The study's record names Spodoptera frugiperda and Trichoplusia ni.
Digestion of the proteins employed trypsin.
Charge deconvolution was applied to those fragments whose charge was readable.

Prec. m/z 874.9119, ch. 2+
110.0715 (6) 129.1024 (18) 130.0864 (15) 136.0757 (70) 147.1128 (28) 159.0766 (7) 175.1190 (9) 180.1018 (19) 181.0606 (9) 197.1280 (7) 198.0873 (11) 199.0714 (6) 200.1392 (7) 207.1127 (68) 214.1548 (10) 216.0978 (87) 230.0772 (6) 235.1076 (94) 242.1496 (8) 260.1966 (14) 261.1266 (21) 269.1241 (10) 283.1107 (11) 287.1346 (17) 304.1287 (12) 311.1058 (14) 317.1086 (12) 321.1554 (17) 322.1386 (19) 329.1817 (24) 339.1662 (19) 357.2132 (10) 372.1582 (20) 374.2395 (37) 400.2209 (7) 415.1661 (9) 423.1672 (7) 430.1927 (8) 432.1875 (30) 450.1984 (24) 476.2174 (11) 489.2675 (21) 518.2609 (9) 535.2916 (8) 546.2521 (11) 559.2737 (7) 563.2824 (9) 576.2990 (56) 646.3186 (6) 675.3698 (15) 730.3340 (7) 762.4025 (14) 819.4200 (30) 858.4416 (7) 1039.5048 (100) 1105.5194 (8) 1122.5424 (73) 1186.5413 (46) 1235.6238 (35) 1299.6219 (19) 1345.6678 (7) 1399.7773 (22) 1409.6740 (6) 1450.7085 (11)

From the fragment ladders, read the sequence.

A neutral mass of 1747.809 Da follows from the precursor at m/z 874.9119 with charge 2+.

y series from the C-terminal end, starting value H2O + H+ (19.018):
y1 147.1128: +128.0950 = K
y2 260.1966: +113.0838 = L/I
y3 374.2395: +114.0429 = N
y4 489.2675: +115.0280 = D
y5 576.2990: +87.0315 = S
y6 675.3698: +99.0708 = V
y7 762.4025: +87.0327 = S
y8 819.4200: +57.0175 = G
y10 1039.5048: +220.0848 = a gap, perhaps G + Y
y11 1186.5413: +147.0365 = M(+15.99)
y12 1299.6219: +113.0806 = L/I
Intact peptide (MH+) less the final y ion: 449.19 = a stretch that the mass alone does not identify

The b series goes from the N-terminus, and its starting value is a proton (1.007):
b2 235.1076: +234.1003 = a gap, perhaps A + Y, or F + S, or H + P
b3 322.1386: +87.0310 = S
b4 450.1984: +128.0598 = Q
b5 563.2824: +113.0840 = L/I

Combined: [gap 234.1003]SQLM(+15.99)[gap 220.0848]GSVSDNLK. These steps give only the mass of each gap. Each L may be isoleucine.

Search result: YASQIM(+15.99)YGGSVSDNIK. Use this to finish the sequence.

Gap 234.1003 -> YA (234.100)
Gap 220.0848 -> YG (220.085)
Its calculated mass is 1747.809 Da, and the precursor gives 1747.809.

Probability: 0.99
What each peak is: 1039.5048 -> y10+, 235.1076 -> b2+, 216.0978 -> SQ internal, 1122.5424 -> y11-CH4SO+, 136.0757 -> Y immonium, 207.1127 -> a2+, 576.2990 -> y5+, 1186.5413 -> y11+, 374.2395 -> y3+, 1235.6238 -> y12-CH4SO+, 819.4200 -> y8+, 432.1875 -> b4-H2O+, 147.1128 -> y1+, 450.1984 -> b4+, 329.1817 -> SQI internal, 489.2675 -> y4+, 261.1266 -> IM(+15.99) internal, 322.1386 -> b3+, 1299.6219 -> y12+, 129.1024 -> y1-H2O+, 287.1346 -> ASQ internal, 675.3698 -> y6+, 130.0864 -> y1-NH3+, 260.1966 -> y2+, 762.4025 -> y7+, 311.1058 -> M(+15.99)Y internal, 317.1086 -> SDN internal, 304.1287 -> b3-H2O+, 198.0873 -> SQ-H2O internal, 546.2521 -> b5-NH3+, 476.2174 -> SQIM(+15.99) internal, 1450.7085 -> y14-CH4SO+, 283.1107 -> M(+15.99)Y-CO internal, 214.1548 -> QI-CO internal, 269.1241 -> ASQ-H2O internal, 357.2132 -> y3-NH3+, 563.2824 -> b5+, 242.1496 -> QI internal, 430.1927 -> SDNI internal, 559.2737 -> y5-NH3+, 400.2209 -> ASQI internal, 159.0766 -> AS internal, 230.0772 -> DN internal, 646.3186 -> b6-CH4SO+, 1409.6740 -> y13-H2O+